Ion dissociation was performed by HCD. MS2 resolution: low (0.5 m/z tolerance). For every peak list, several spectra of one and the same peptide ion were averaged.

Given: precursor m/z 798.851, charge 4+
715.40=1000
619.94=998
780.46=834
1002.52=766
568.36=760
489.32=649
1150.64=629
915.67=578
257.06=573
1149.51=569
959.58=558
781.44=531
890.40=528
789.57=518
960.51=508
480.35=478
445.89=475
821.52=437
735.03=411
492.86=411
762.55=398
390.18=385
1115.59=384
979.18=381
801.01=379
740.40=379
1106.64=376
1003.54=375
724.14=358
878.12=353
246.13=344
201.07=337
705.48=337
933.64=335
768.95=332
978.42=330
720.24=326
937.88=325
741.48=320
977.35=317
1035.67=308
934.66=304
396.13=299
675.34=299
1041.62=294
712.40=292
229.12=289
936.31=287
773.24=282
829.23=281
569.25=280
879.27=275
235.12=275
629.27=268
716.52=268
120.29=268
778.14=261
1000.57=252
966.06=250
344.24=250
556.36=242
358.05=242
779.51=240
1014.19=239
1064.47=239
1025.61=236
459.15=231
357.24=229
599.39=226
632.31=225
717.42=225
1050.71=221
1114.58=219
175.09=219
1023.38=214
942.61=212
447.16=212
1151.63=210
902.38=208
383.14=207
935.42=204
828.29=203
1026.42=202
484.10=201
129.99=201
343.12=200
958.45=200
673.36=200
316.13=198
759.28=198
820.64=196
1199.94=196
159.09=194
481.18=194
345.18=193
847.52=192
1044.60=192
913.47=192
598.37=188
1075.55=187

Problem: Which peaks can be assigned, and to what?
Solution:
m/z 175.09: y1
m/z 246.13: y2
m/z 383.14: y3
m/z 568.36: y5
m/z 715.40: y6
m/z 1002.52: y9
m/z 1149.51: y10
m/z 820.64: y14^2
m/z 878.12: y15^2
m/z 942.61: y16^2
m/z 978.42: y17^2
m/z 396.13: b3
m/z 890.40: b8
m/z 445.89: b8^2
m/z 977.35: b9
m/z 489.32: b9^2
m/z 619.94: b11^2
m/z 966.06: b17^2
m/z 229.12: y2-NH3
m/z 569.25: y5 13C
m/z 716.52: y6 13C
m/z 1003.54: y9 13C

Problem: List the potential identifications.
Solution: Q(pyro)FHHGDGQSFNAEDFDDIFSSIFGQHAR - 99%

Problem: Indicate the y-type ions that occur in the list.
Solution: y1, y2, y3, y5, y6, y9, y10, y14, y15, y16 and y17.